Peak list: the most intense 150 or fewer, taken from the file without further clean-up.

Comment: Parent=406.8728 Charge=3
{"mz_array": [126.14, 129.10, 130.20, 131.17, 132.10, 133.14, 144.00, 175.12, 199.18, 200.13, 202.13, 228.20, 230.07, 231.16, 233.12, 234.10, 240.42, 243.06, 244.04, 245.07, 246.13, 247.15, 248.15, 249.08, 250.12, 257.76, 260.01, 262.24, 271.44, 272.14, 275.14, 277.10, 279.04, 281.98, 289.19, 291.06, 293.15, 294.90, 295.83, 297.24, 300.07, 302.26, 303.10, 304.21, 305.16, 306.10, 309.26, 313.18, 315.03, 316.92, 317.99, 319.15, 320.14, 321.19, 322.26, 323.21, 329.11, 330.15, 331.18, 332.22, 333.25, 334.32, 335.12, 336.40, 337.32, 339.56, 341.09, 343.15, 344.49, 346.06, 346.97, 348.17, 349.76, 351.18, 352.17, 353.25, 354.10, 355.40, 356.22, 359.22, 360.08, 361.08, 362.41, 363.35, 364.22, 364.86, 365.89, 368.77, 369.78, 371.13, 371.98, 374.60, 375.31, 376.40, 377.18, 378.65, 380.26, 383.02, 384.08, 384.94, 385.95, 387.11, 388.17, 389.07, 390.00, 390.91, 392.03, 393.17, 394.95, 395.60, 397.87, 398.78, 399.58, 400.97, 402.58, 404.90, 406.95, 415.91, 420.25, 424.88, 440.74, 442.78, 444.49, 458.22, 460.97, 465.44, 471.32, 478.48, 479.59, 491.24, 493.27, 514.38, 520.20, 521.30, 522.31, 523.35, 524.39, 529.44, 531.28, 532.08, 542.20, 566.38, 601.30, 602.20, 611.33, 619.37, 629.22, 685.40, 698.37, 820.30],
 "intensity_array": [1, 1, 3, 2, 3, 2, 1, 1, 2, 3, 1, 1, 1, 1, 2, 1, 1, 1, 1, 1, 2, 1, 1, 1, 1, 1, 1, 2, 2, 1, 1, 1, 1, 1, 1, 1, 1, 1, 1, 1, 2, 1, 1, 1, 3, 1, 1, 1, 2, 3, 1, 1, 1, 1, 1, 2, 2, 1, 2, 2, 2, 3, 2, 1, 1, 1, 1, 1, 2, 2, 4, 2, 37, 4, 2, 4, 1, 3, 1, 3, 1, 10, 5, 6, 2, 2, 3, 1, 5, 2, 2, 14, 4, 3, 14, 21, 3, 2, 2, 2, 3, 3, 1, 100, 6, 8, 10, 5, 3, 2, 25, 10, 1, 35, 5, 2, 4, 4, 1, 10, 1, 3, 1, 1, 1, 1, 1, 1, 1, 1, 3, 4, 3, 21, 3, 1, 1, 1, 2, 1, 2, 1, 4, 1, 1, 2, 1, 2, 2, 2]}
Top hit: (+304.21)-SEPSDHSR
Est. probability: 0.99
Other contenders: -
Modified residues: a TMTpro tag on the N-terminus
Calculated mass: 1217.5961 Da
Matched intensity: 21%
Backbone bonds with an ion: 4 of 7
Protein's organism: Homo sapiens
Precursor neutral mass: 1217.597 Da
Fragment matches: 349.76 [y6(2+)], 400.97 [prec-18(3+)], 521.30 [b2], 392.03 [b1], 601.30 [y5], 493.27 [a2], 522.31 [b2+i], 262.24 [y2], 698.37 [y6], 602.20 [y5+i]

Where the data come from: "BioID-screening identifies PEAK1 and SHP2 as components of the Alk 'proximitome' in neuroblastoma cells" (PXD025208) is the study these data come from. Derived from Homo sapiens. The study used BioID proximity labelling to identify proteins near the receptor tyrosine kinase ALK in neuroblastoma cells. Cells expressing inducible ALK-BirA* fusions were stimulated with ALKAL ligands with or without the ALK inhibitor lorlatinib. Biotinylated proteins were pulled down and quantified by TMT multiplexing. Recorded for this sample: strain: neuroblastoma cell line expressing inducible ALK-BirA*; material: cells; extract: streptavidin pull-down of biotinylated proteins. Proteins were subjected to digestion with trypsin. Data were collected with CID fragmentation on Orbitrap Fusion Lumos. Fragments were measured at unit resolution, so match them within 0.5 m/z.